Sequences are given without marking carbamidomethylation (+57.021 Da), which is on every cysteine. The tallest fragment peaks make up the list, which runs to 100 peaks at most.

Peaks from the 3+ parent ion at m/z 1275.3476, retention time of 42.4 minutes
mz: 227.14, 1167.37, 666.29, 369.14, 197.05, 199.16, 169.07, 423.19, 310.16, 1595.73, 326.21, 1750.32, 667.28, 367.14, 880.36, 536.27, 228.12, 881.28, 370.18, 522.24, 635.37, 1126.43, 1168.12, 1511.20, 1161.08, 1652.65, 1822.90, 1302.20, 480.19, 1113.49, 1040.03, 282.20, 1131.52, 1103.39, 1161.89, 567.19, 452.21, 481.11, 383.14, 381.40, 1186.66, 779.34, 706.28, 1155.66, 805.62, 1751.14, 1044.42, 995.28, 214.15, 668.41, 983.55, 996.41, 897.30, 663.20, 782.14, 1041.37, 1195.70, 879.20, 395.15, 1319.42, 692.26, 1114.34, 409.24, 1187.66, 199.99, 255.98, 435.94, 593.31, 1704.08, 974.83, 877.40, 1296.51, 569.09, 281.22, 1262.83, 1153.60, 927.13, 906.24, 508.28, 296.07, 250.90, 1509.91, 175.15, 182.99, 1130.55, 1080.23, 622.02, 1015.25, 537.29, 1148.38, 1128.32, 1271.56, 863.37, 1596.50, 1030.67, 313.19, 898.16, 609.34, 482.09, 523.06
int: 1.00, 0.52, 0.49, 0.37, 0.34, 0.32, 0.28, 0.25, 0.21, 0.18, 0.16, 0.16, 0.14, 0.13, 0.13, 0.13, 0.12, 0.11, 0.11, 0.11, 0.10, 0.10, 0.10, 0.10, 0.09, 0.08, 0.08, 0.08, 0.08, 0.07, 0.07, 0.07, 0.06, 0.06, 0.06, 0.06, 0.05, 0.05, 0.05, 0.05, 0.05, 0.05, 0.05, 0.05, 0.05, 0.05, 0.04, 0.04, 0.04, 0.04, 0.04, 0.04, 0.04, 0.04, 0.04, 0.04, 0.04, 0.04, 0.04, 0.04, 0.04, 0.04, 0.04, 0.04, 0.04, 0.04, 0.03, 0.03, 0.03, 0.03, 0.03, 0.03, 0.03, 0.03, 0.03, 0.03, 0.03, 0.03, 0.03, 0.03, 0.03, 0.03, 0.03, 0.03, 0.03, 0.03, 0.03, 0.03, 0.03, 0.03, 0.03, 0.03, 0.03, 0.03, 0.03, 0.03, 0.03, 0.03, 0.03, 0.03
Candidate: LLVPVLGLSNTDLTQGDRSPVDLFFMDTLPVTPPR, very strong, 99%
Modifications: none
Formula: C173H279N43O52S
Calculated mass: 3823.0230 Da
Error: -0.5 ppm
Share of listed intensity explained: 50%
Bond coverage: 13 of 34
Source protein: DNA-directed RNA polymerase I subunit RPA1 (RpI1, P91875)
Neutral mass: 3823.021 Da
Residues the ladder does not order: G7-Q15, G16-D17, R18-F25, M26-D27, P30-T32
Matched peaks: 175.15 y1, 199.16 a2, 227.14 b2, 326.21 b3, 369.14 y3, 370.18 y3+i, 423.19 b4, 452.21 y4-H2O, 522.24 b5, 523.06 b5+i, 635.37 b6, 666.29 y6, 667.28 y6+i, 779.34 y7, 863.37 y8-NH3, 880.36 y8, 1044.42 y18^2, 1126.43 y10, 1130.55 y20^2, 1167.37 y32^3, 1595.73 y29^2, 1750.32 y32^2

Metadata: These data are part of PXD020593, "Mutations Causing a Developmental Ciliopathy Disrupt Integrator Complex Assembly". Organisms in this study: Drosophila melanogaster and Homo sapiens. The sample was digested using trypsin. The peptides were measured on Orbitrap Fusion. MS2 resolution: low (0.5 m/z tolerance).